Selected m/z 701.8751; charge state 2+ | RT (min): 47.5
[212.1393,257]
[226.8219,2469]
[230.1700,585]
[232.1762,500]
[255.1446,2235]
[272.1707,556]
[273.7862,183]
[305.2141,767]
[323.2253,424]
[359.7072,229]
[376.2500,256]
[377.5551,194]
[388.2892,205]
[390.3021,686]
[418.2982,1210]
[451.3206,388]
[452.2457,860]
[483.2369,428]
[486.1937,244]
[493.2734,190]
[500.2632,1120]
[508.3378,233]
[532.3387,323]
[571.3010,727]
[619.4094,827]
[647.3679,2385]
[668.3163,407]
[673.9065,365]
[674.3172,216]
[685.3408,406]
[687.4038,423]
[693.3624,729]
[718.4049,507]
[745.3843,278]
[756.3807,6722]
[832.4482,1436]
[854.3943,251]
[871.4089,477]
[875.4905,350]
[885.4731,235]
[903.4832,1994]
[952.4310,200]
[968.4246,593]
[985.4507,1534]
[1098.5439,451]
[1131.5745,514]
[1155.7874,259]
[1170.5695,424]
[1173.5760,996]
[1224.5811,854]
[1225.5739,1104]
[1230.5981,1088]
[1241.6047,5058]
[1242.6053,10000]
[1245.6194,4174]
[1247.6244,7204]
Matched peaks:
  272.1707 y2
  500.2632 y4
  571.3010 y5
  685.3408 y6
  756.3807 y7
  871.4089 y8
  985.4507 y9
  418.2982 b1
  532.3387 b2
  647.3679 b3
  718.4049 b4
  832.4482 b5
  903.4832 b6
  1131.5745 b8
  255.1446 y2-NH3
  483.2369 y4-NH3
  668.3163 y6-NH3
  968.4246 y9-NH3
  885.4731 b6-H2O
  390.3021 a1
  875.4905 a6
  693.3624 prec-NH3^2+
  305.2141 intact tag
Peptide call: [TMTpro]-INDANAPMPR [very strong, 99%]
Modifications: a TMTpro tag on the N-terminus; Molecular formula: C53[13C]7H100N16[15N]2O18S; Monoisotopic mass: 1401.7359 Da; Matched intensity: 39%; Bond coverage: 7 of 9; Source protein: Cytochrome c domain-containing protein (Bd2529, Q6MK81); Measured neutral mass: 1401.736 Da; Order not shown by the fragments: P7-M8, P9-R10

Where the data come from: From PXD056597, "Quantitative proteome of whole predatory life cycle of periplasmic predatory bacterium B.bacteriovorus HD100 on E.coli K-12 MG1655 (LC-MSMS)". Source species: Bdellovibrio bacteriovorus HD100. Recorded for this sample: strain: HD100 and K-12 MG1655; material: cell pellet; genotype: wild type; medium: Ca/HEPES buffer. Proteolysis was carried out with trypsin. MS used: Orbitrap Fusion Lumos.